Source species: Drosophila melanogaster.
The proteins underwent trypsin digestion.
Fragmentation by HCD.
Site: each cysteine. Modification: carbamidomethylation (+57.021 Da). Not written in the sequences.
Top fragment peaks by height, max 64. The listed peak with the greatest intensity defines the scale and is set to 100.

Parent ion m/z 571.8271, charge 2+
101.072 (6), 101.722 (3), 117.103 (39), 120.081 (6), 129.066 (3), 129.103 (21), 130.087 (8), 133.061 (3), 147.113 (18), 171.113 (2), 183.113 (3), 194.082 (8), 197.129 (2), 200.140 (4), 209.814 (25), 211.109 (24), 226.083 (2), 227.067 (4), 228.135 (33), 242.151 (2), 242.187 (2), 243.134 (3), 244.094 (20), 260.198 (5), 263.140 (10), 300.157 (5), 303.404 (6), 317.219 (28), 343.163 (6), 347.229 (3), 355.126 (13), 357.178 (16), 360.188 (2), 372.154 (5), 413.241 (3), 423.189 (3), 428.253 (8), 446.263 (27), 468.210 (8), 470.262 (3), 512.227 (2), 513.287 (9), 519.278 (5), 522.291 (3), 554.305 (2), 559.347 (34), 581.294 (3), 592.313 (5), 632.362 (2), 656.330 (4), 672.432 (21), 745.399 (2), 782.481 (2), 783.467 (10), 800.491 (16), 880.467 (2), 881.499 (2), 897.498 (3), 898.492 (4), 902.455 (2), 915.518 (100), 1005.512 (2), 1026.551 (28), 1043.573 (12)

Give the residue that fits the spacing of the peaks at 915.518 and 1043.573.
The distance between the peaks is 128.055, which fits the residue mass of glutamine (Q), 128.059.

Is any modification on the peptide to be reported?
No, none to report.

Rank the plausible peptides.
VQDQLLEGLK
How sure: 0.99

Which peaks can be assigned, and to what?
{"101.072": "imm Q", "129.103": "y1-H2O", "130.087": "y1-NH3", "147.113": "y1", "171.113": "int(GL)", "200.140": "a2", "211.109": "b2-NH3", "228.135": "b2", "242.151": "int(QL)", "242.187": "y2-H2O", "243.134": "int(LE)", "244.094": "int(QD)", "260.198": "y2", "300.157": "int(LEG)", "317.219": "y3", "343.163": "b3", "357.178": "int(DQL)", "372.154": "int(QDQ)", "413.241": "int(LLEG)", "428.253": "y4-H2O", "446.263": "y4", "470.262": "int(DQLL)", "513.287": "y9-H2O 2+", "522.291": "y9 2+", "559.347": "y5", "672.432": "y6", "782.481": "y7-H2O", "783.467": "y7-NH3", "800.491": "y7", "898.492": "y8-NH3", "915.518": "y8", "1026.551": "y9-NH3", "1043.573": "y9"}

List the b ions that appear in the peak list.
b2 and b3.